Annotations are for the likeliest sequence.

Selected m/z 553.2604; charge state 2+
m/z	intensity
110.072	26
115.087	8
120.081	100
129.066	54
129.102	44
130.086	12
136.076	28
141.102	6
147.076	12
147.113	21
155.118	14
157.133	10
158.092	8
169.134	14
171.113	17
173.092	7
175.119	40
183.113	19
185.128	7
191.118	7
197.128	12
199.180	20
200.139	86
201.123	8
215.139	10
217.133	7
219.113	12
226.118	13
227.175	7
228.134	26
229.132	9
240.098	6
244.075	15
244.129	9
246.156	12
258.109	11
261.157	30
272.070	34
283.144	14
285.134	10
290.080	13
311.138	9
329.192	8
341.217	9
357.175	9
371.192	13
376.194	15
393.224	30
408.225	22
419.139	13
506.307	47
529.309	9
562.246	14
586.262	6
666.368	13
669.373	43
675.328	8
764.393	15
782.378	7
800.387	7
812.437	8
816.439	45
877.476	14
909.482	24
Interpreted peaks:
175.119,y1 +R
246.156,y2 +A
393.224,y3 +F
506.307,y4 +L
669.373,y5 +Y
816.439,y6 +F
290.080,b2 +EC[+57.0215]
158.092,y1-17
229.132,y2-17
376.194,y3-17
272.070,b2-18
419.139,b3-18
120.081,imm F
136.076,imm Y
Top candidate: EC[+57.0215]FYLFAR, probability 0.99
Modifications: carbamidomethylation on C2
Theoretical neutral mass: 1104.5063 Da
Error: -0.0 ppm
Share of listed intensity explained: 36%
Backbone bonds with an ion: 6 of 7
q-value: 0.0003
Residues whose order the peaks leave open: E1-C2

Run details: Species listed for the study: Spodoptera frugiperda and Trichoplusia ni. Sample conditions: strain: Sf21; material: cells; extract: tryptic peptides, high pH reversed-phase prefractionated; method: MaxQuant Andromeda peak list, HCD FTMS. Peptides were generated by digestion with trypsin. Charge deconvolution was applied to those fragments whose charge was readable.